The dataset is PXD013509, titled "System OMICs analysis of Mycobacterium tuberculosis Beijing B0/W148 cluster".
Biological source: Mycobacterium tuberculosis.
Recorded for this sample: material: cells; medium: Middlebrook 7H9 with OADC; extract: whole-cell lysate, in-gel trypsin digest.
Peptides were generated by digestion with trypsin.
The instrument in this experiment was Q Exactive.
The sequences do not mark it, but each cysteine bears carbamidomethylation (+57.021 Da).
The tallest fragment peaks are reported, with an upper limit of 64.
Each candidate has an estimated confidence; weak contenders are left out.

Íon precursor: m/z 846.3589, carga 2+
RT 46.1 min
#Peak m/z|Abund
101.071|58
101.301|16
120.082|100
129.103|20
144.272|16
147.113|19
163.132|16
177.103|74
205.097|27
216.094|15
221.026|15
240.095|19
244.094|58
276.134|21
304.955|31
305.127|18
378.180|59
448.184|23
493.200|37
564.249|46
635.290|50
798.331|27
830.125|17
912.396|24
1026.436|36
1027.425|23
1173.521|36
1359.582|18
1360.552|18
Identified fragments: [(147.113, "y(1) +K"), (378.180, "y(3) +CA"), (493.200, "y(4) +D"), (564.249, "y(5) +A"), (635.290, "y(6) +A"), (798.331, "y(7) +Y"), (912.396, "y(8) +N"), (1026.436, "y(9) +N"), (1173.521, "y(10) +F"), (1359.582, "y(12) +DA"), (205.097, "b(2) +GF"), (448.184, "b(4) +QD"), (129.103, "y(1)-H2O"), (177.103, "a(2)"), (244.094, "int QD"), (276.134, "int FQ"), (101.071, "immonium Q"), (120.082, "immonium F")]
Best match: GFQDAFNNYAADCAK
Confidence in the match: confident, 99%
Other contenders: nothing close
Mods: only the fixed ones
Intensity explained: 78%
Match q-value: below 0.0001
Organism: Mycobacterium tuberculosis
Neutral mass: 1690.703 Da
Order taken from the database: G1-F2, C13-A14